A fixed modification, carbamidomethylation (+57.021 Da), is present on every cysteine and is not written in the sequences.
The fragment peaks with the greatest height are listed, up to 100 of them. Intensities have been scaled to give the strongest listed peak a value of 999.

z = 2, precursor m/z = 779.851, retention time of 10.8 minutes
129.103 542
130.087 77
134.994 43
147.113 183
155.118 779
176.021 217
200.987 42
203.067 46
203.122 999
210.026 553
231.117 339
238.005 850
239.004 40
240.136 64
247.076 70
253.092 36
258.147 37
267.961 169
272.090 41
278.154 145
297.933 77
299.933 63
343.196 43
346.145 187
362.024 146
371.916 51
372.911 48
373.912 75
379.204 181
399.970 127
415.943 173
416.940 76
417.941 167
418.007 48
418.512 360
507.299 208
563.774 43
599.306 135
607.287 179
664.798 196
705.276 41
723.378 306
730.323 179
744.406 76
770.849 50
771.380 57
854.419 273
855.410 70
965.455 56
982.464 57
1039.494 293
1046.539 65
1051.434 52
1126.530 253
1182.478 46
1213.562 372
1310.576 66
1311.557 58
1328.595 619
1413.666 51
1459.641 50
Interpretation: VMDSSGQMSEKTMK - very high, 99%
Formula: C61H107N17O24S3
Backbone bonds with an ion: 12 of 13
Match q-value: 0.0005
Order not shown by the fragments: S9-E10
Peak assignments: {"147.113": "y1", "278.154": "y2", "379.204": "y3", "507.299": "y4", "723.378": "y6", "854.419": "y7", "982.464": "y8", "1039.494": "y9", "1126.530": "y10", "563.774": "y10++", "1213.562": "y11", "607.287": "y11++", "1328.595": "y12", "664.798": "y12++", "1459.641": "y13", "730.323": "y13++", "231.117": "b2", "346.145": "b3", "129.103": "y1-H2O", "130.087": "y1-NH3", "965.455": "y8-NH3", "1310.576": "y12-H2O", "1311.557": "y12-NH3", "203.122": "a2", "770.849": "precursor-H2O++", "203.067": "internal DS", "240.136": "internal EK-H2O", "247.076": "internal MD", "258.147": "internal EK"}

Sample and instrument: Enzyme used for proteolysis: trypsin. How were the spectra acquired? On Q Exactive HF, using HCD.